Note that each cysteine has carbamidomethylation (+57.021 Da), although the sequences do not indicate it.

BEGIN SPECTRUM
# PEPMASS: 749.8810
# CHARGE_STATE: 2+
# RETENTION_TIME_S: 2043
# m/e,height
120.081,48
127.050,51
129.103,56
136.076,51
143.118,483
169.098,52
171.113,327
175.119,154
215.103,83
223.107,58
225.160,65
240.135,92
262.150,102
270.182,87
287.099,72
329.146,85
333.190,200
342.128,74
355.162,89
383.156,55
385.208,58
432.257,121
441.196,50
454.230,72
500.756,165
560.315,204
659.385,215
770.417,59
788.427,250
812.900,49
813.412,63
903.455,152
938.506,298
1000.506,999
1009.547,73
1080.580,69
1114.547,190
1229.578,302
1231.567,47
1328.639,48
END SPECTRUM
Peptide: GIVDNPDEVQVASR
Probability: 0.99
Molecular formula: C62H103N19O24
Calculated mass: 1497.7423 Da
Error: +3.4 ppm
Share of listed intensity explained: 76%
Bond coverage: 12 of 13
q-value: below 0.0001
Fragment ions:
m/z 143.118: a2
m/z 171.113: b2
m/z 175.119: y1
m/z 215.103: internal-VD
m/z 262.150: y2
m/z 270.182: b3
m/z 329.146: internal-VDN
m/z 333.190: y3
m/z 342.128: internal-PDE
m/z 385.208: b4
m/z 432.257: y4
m/z 441.196: internal-PDEV
m/z 500.756: y9(2+)
m/z 560.315: y5
m/z 659.385: y6
m/z 770.417: y7-18
m/z 788.427: y7
m/z 903.455: y8
m/z 1000.506: y9
m/z 1114.547: y10
m/z 1229.578: y11
m/z 1328.639: y12

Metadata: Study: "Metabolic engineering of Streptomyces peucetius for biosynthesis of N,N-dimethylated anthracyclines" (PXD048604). The origin of the sample is Streptomyces peucetius subsp. caesius. enzyme=trypsin. MS instrument: Q Exactive HF | fragmentation: HCD.